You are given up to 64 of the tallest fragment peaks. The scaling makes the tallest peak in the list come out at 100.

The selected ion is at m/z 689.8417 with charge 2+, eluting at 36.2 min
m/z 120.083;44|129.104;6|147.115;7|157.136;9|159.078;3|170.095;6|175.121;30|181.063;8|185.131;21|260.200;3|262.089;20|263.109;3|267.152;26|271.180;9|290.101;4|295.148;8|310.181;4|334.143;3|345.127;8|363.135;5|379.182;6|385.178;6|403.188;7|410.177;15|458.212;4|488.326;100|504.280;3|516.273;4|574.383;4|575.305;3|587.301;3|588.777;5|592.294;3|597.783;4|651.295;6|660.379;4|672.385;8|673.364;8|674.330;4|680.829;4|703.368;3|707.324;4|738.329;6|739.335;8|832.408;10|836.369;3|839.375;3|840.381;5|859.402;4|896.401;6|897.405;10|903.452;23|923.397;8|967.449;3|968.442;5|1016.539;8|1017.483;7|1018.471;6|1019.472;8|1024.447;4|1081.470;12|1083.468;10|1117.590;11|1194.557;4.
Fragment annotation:
m/z 175.12: y1 +R
m/z 379.18: y3 +GM[Oxidation]
m/z 592.29: y5 +NV
m/z 707.32: y6 +D
m/z 836.37: y7 +E
m/z 923.40: y8 +S
m/z 1024.45: y9 +T
m/z 1081.47: y10 +G
m/z 1194.56: y11 +L
m/z 597.78: y11++
m/z 185.13: b2 +IA
m/z 410.18: y7-NH3++
m/z 859.40: y8-CH4SO
m/z 588.78: y11-H2O++
m/z 157.14: a2
Sequence: IALGTSEDNVGM[Oxidation]R
Assignment confidence: 99%
PTMs: oxidation on M12; Elemental formula: C55H95N17O22S; Mass error: +9.4 ppm; Share of listed intensity explained: 22%; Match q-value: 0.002; From protein: Histidinol-phosphate aminotransferase (hisC, A0A9Q3XU29); Residues: 336-348; Precursor neutral mass: 1377.669 Da; Stretches of unproven order: I1-A2, N9-V10, G11-M12
Likely also present: FFDAGTSGGM[Oxidation]SGAR, 2+, precursor 688.81. Ions: b2 295.15, y7 651.30, y8 738.33, y9 839.38, y10 896.40

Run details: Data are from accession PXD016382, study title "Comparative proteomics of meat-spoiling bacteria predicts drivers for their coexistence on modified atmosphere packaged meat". Experimental condition: material: bacterial cells; medium: meat simulation medium; time: exponential growth phase. Protein cleavage by trypsin. MS2 spectra: HCD, acquired on Q Exactive HF-X.